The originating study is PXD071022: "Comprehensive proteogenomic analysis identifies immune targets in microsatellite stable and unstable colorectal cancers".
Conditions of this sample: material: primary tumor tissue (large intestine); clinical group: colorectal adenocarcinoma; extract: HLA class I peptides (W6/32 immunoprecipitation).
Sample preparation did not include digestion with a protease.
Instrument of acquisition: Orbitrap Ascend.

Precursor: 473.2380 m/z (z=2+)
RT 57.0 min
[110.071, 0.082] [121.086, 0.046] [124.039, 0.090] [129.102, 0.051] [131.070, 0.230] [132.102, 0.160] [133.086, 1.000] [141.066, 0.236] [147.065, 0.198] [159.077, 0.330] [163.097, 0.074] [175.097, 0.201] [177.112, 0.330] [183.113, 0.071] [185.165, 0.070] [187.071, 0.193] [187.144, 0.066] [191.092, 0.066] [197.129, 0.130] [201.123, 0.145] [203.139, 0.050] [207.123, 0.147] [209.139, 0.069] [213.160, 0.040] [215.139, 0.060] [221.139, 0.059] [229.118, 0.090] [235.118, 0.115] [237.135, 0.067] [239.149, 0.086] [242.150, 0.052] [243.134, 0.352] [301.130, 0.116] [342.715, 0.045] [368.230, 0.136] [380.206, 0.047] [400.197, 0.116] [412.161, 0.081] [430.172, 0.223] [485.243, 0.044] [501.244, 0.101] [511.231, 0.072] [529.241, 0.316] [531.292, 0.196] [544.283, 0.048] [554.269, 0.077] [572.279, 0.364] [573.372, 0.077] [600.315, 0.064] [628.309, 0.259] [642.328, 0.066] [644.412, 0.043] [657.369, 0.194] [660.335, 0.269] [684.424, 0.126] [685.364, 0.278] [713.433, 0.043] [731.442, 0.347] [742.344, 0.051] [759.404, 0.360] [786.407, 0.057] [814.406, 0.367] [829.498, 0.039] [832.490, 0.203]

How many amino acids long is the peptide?
A total of 8 residues.

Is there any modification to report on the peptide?
No, none to report.

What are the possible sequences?
GEVEYHVI 99%

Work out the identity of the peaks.
- y6, 759.404
- a2, 159.077
- y5, 660.335
- y4, 531.292
- b2, 187.071
- y1, 132.102
- y3, 368.230
- immonium H, 110.071
- y5-H2O, 642.328
- y6^2, 380.206
- y2-H2O, 213.160

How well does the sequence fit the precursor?
Computed m/z 473.2374, giving +1.2 ppm error.

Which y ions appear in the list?
y1, y3, y4, y5 and y6.

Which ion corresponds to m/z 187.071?
m/z 187.071 corresponds to b2, i.e. the first 2 residues (GE), charge 1+.